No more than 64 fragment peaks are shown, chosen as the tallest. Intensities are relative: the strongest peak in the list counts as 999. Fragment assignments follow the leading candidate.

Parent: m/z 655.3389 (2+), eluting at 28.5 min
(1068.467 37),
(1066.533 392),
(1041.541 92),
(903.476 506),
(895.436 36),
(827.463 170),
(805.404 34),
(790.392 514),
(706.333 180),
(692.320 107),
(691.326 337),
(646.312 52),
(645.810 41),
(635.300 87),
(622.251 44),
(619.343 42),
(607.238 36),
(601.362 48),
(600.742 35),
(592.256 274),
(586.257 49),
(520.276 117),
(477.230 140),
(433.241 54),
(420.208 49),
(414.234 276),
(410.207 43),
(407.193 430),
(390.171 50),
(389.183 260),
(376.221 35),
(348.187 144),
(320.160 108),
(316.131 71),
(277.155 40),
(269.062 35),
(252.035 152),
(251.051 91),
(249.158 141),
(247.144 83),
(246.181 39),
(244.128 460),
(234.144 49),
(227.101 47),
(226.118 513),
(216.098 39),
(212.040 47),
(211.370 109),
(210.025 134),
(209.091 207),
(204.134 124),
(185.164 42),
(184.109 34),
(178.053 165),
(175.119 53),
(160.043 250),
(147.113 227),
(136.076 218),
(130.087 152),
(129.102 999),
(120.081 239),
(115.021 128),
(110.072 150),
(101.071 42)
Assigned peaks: [(129.102, "y1-18"), (130.087, "y1-17"), (136.076, "Imm-Y"), (147.113, "y1"), (226.118, "b2-18"), (227.101, "b2-17"), (234.144, "y2"), (244.128, "b2"), (249.158, "internal YI-28"), (277.155, "internal YI"), (348.187, "y3"), (376.221, "internal YIV"), (389.183, "b3-18"), (407.193, "b3"), (477.230, "y4"), (520.276, "b4"), (592.256, "y5"), (619.343, "b5"), (691.326, "y6"), (790.392, "y7"), (903.476, "y8"), (1066.533, "y9")]
Top candidate: DKYIVVDENSK - 99%
Modified residues: none; Calculated mass: 1308.6561 Da; Precursor mass error: +5.4 ppm; Backbone bonds with an ion: 9 of 10; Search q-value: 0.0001; Stretches of unproven order: D1-K2

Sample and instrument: Proteolytic enzyme: trypsin. The mass spectrometer was Q Exactive HF.